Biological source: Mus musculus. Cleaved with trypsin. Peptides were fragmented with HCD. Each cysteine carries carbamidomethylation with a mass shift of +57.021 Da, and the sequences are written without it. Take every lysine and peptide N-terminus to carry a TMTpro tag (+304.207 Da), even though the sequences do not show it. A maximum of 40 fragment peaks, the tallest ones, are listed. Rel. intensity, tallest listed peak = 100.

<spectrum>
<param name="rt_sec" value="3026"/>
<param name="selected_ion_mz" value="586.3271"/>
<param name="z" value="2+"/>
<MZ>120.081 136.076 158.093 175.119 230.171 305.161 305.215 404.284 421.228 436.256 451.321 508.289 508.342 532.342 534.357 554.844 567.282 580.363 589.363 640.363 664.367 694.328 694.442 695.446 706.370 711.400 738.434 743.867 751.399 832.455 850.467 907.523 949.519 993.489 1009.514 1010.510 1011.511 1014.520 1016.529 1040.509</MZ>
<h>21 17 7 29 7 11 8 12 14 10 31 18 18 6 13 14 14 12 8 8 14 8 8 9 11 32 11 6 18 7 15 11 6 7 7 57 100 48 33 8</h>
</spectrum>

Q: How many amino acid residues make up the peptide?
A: It contains 7 residues.

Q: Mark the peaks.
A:
175.12  y1 +R
508.29  y4 +SVF
436.26  b1 +M
664.37  b3 +VE
751.40  b4 +S
850.47  b5 +V
158.09  y1-NH3
305.16  y2-NH3
832.46  b5-H2O
120.08  imm. F
305.22  whole tag

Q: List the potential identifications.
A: MVESVFR [highly likely]

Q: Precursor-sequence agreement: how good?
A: Theoretical m/z 586.3269; mass error +0.4 ppm.

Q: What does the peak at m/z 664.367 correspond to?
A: The ion b3 gives the peak at m/z 664.367; it corresponds to the first 3 residues (MVE), charge 1+.